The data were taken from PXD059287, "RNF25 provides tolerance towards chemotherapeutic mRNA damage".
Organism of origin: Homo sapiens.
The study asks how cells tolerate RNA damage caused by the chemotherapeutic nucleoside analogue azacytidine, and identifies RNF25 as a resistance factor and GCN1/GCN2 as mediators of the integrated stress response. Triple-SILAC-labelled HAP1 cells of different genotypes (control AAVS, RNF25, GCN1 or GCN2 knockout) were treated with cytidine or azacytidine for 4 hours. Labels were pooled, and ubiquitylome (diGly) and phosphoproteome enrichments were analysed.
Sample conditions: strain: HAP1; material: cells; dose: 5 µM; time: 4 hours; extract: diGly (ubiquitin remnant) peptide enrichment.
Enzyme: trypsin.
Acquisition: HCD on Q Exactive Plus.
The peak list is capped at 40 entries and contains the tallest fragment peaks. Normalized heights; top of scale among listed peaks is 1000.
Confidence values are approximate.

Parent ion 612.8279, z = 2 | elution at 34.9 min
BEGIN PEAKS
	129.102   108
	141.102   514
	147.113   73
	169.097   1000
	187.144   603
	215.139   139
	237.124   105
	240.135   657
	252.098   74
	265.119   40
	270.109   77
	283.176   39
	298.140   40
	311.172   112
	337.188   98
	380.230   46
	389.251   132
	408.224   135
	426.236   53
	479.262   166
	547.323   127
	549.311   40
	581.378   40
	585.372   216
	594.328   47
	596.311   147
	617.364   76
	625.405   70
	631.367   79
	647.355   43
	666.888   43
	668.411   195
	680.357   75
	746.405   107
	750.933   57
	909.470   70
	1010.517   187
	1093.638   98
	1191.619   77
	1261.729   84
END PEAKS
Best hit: TITYEAAQTVK
Conf.: 99%
Modifications: none
Elemental formula: C54H89N13O19
Calculated monoisotopic mass: 1223.6398 Da
Precursor error: +1.2 ppm
Bonds covered: 5 of 10
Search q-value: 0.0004
Source protein: Isoform 4 of Protein 4.1 (EPB41, P11171-4)
Protein positions: 522-532
Order not fixed by the main ion series: T1-I2, A6-V10
Peak labels:
129.102 → y1-18
147.113 → y1
187.144 → a2
215.139 → b2
617.364 → y6
746.405 → y7
909.470 → y8
1010.517 → y9